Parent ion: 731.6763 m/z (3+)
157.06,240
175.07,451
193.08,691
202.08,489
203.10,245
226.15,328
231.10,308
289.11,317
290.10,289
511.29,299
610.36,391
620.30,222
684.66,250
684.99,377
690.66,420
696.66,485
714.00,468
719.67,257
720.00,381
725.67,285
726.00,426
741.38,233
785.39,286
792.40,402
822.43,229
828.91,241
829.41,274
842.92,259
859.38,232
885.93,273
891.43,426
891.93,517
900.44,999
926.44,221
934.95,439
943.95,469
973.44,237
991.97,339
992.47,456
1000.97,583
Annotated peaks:
y2 193.08
b2 231.10
b7 741.38
b15^2 792.40
b16^2 842.92
b17^2 900.44
b18^2 943.95
b19^2 1000.97
y2-H2O 175.07
y3-H2O 289.11
y3-NH3 290.10
y19-NH3^2 973.44
b8-H2O 822.43
b17-H2O^2 891.43
b18-H2O^2 934.95
b19-H2O^2 991.97
a2 203.10
prec-H2O^3 725.67
prec-NH3^3 726.00
internal NS 202.08
internal PK 226.15
internal PKEGV 511.29
internal PKEGVV 610.36
b17-H2O^2 isotope 891.93
b19-H2O^2 isotope 992.47
Possible identities:
1. ETPKEGVVTSPKNSETDSNSS, probable, 90%
PTMs: none
Formula: C88H145N25O40
Calculated monoisotopic mass: 2192.0081 Da
Backbone bonds with an ion: 7 of 20
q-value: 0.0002
Species: Physcomitrium patens
Precursor neutral mass: 2192.007 Da
Residues the ladder does not order: E1-T2, P3-V7, V8-E15

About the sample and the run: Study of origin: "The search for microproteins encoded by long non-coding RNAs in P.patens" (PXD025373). Biological source: Physcomitrium patens. Peptidomic mass spectrometry of the moss Physcomitrella patens was used to validate translation of small open reading frames predicted in long non-coding RNAs. Sample details: material: gametophore; extract: endogenous peptides. Which protease was used? None; the peptides were measured undigested. Instrument = Q Exactive HF; fragmentation = HCD.